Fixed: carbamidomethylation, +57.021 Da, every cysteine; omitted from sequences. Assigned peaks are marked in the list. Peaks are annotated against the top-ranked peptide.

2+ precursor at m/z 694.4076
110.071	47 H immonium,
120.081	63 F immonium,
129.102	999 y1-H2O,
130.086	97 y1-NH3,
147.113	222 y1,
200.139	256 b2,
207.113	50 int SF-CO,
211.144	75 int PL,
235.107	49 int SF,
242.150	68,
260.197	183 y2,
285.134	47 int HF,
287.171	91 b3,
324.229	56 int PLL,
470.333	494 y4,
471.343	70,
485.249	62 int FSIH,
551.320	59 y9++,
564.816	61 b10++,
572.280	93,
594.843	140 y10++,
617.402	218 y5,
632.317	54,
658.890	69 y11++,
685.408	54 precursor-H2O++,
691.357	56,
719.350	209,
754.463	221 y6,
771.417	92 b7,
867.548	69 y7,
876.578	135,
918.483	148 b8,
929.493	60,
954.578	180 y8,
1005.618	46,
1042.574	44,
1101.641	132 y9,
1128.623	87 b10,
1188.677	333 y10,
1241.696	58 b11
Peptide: AKSFSIHFPLLK - confident
Calculated monoisotopic mass: 1386.8024 Da | Matched intensity: 85% | Cleavages seen: 10 of 11 | Order not fixed by the main ion series: P9-L10

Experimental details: Recorded for this sample: run type: standard. For these spectra the fragmentation method was HCD. Source: synthetic peptides.